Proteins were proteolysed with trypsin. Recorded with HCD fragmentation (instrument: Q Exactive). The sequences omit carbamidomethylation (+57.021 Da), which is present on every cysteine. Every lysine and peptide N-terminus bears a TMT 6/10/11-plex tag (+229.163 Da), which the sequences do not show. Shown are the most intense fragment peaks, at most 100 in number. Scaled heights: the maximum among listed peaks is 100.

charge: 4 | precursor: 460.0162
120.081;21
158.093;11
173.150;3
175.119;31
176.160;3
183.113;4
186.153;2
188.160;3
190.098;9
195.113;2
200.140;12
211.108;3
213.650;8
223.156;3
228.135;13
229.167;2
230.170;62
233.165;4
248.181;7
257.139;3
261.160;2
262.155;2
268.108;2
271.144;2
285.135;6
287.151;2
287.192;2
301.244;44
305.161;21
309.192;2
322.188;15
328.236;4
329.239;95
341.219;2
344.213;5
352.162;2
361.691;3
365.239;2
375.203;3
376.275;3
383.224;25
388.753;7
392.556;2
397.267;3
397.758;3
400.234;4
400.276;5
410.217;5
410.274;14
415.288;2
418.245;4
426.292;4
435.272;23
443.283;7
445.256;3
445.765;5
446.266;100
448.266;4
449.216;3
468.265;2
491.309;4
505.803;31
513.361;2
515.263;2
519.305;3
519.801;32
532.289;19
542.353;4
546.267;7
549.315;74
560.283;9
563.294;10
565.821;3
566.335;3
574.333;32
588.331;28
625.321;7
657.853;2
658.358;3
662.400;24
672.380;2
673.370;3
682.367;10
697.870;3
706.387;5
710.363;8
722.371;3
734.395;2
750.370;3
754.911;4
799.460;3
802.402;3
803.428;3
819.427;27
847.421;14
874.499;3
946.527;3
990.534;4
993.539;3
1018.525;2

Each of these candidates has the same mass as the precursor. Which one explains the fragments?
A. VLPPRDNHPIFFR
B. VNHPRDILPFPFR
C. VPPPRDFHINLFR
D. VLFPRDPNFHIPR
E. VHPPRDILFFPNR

C: VPPPRDFHINLFR. b and y ion matches: 4 for A, 5 for B, 19 for C, 3 for D and 3 for E.

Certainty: near certain
Annotated peaks: imm. F 120.081; y1-NH3 158.093; y1 175.119; PP internal 195.113; IN-CO internal 200.140; IN internal 228.135; whole tag 230.170; LF-CO internal 233.165; FH-CO internal 257.139; LF internal 261.160; FH internal 285.135; a1 301.244; y2-NH3 305.161; y2 322.188; b1 329.239; INL internal 341.219; NLF internal 375.203; b5++ 388.753; b8+++ 392.556; y6++ 400.234; y3-NH3 418.245; b2 426.292; y3 435.272; b6++ 446.266; PPPR internal 448.266; b10+++ 468.265; b7++ 519.801; y4-NH3 532.289; y4 549.315; PPPRD internal 563.294; b8++ 588.331; y10++ 657.853; y10++ 13C 658.358; y5 662.400; y11-NH3++ 697.870; y11++ 706.387; PPPRDF internal 710.363; PPRDFH internal 750.370; y12++ 754.911; y6 799.460; b6-NH3 874.499; y7 946.527